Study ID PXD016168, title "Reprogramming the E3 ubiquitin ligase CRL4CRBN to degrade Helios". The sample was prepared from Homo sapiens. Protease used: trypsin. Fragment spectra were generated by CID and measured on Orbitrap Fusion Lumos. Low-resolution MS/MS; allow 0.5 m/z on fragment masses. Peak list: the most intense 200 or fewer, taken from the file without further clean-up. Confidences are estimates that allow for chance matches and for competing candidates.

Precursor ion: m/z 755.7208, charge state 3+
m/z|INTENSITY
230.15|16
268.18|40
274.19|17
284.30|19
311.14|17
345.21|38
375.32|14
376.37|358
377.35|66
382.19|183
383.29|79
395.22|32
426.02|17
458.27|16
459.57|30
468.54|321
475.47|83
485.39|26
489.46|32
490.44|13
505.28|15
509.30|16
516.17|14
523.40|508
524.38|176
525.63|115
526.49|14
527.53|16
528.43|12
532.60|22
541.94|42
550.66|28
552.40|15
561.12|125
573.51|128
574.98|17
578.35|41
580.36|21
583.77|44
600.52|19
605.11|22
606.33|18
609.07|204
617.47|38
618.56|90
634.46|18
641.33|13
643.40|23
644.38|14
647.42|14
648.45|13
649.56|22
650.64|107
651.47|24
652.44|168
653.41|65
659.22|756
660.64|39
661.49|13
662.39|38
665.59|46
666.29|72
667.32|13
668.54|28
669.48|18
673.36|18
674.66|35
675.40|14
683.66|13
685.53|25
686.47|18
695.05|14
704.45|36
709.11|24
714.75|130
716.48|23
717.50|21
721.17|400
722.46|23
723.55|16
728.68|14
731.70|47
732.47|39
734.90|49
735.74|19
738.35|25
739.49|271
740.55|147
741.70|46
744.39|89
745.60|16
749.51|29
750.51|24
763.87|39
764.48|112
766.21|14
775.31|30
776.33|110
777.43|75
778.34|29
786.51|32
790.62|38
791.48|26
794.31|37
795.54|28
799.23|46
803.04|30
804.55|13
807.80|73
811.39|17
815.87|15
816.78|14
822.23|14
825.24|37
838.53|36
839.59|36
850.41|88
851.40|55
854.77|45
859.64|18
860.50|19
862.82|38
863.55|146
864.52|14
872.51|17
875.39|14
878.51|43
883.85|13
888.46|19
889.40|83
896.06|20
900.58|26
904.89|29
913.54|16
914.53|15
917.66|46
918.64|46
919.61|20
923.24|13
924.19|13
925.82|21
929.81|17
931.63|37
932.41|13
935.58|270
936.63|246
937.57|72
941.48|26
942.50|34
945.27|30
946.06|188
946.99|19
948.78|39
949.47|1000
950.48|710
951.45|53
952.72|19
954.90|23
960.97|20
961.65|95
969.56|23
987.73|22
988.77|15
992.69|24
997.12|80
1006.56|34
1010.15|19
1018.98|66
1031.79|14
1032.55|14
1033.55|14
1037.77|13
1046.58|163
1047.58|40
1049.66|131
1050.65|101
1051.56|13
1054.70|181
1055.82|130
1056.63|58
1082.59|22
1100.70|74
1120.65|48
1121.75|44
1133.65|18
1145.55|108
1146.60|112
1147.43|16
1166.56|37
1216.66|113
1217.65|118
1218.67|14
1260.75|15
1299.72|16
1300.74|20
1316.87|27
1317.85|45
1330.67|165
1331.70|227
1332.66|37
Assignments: 376.37 -> y1 +K(tmt), 523.40 -> y2 +F, 652.44 -> y3 +E, 739.49 -> y4 +S, 838.53 -> y5 +V, 935.58 -> y6 +P, 468.54 -> y6 2+, 1049.66 -> y7 +N, 525.63 -> y7 2+, 1120.65 -> y8 +A, 561.12 -> y8 2+, 1316.87 -> y10 +PV, 659.22 -> y10 2+, 850.41 -> b5, 949.47 -> b6 +V, 475.47 -> b6 2+, 1046.58 -> b7 +P, 1145.55 -> b8 +V, 573.51 -> b8 2+, 1216.66 -> b9 +A, 609.07 -> b9 2+, 1330.67 -> b10 +N, 714.75 -> b11 2+ +P, 722.46 -> y4-NH3, 578.35 -> a3, 377.35 -> y1 isotope, 524.38 -> y2 isotope, 653.41 -> y3 isotope, 740.55 -> y4 isotope, 851.40 -> b5 isotope, 950.48 -> b6 isotope, 1047.58 -> b7 isotope, 1050.65 -> y7 isotope
Plausible peptides:
1. (tmt)-ESC(cam)EDVPVANPVSEFK(tmt) | 0.99
Chemical formula: C93[13C]8H159N21[15N]2O33S
Calculated mass: 2264.1400 Da
Precursor mass error: +0.2 ppm
Share of listed intensity explained: 50%
Protein match: Serine/threonine-protein kinase Nek4 (NEK4, P51957)
Location: 722-737
Neutral mass: 2264.141 Da
Order not shown by the fragments: E1-D5